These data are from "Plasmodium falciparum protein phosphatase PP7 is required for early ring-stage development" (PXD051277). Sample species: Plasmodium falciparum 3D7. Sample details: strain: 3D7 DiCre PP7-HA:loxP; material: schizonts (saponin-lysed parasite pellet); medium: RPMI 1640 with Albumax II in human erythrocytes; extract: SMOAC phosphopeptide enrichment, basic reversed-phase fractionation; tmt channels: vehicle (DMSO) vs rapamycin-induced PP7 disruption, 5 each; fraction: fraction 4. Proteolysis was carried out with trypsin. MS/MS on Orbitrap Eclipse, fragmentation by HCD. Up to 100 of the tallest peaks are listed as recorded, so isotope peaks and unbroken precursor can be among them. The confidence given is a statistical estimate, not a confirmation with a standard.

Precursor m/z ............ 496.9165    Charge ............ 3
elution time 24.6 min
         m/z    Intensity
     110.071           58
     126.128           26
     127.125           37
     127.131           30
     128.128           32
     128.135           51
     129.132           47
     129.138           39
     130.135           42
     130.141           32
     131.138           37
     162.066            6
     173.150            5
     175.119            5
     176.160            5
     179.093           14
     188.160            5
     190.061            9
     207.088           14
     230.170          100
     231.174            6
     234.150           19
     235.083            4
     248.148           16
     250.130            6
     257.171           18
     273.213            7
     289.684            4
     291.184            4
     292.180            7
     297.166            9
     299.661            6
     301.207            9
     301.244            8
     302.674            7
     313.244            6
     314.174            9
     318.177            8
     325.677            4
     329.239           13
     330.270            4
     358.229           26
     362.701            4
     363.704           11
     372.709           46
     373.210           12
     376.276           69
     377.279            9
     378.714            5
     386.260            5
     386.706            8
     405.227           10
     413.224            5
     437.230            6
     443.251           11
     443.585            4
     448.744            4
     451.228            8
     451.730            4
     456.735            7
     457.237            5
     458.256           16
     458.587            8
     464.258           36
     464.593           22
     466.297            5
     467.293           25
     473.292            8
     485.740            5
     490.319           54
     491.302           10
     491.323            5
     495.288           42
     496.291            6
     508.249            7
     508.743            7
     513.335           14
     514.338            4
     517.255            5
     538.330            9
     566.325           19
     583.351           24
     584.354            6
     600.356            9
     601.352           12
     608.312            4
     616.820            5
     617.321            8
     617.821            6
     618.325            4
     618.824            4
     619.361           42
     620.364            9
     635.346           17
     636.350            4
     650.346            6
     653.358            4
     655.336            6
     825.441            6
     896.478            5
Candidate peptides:
1. [+229.1629]-AGHAS[+79.9663]HENK[+229.1629] (very high, 99%)
Elemental formula: C54[13C]8H100N17[15N]2O21P; Calculated monoisotopic mass: 1487.7288 Da; Mass error: -0.7 ppm; Intensity explained: 69%; Protein: Syntaxin-binding protein, putative (PF3D7_0613700, C6KSX9); Location: 618-626; Protein's organism: Plasmodium falciparum; Observed mass: 1487.728 Da
Annotation:
- y1+, 376.28
- y2+, 490.32
- y3+, 619.36
- y4++, 378.71
- b1+, 301.21
- b2+, 358.23
- b3+, 495.29
- b3++, 248.15
- b4+, 566.33
- y2-NH3+, 473.29
- y3-H2O+, 601.35
- y5-H3PO4+, 825.44
- y5-H3PO4++, 413.22
- y6-H3PO4+, 896.48
- y6-H3PO4++, 448.74
- b5-H3PO4+, 635.35
- b5-H3PO4++, 318.18
- b6-H3PO4++, 386.71
- b7-H3PO4++, 451.23
- b8-H3PO4++, 508.25
- a1+, 273.21
- a3+, 467.29
- a4+, 538.33
- precursor-H3PO4+++, 464.26
- imm(H), 110.07
- cleaved tag, 230.17
- reporter, 126.13
- reporter, 127.13
- reporter, 127.13
- reporter, 128.13
- reporter, 128.14
- reporter, 129.13
- reporter, 129.14
- reporter, 130.14
- reporter, 130.14
- reporter, 131.14
- cleaved tag M+1, 231.17
- y1+ M+1, 377.28
- b7-H3PO4++ M+1, 451.73
- precursor-H3PO4+++ M+1, 464.59
- y2+ M+1, 491.32
- b3+ M+1, 496.29
- y3+ M+1, 620.36
- b5-H3PO4+ M+1, 636.35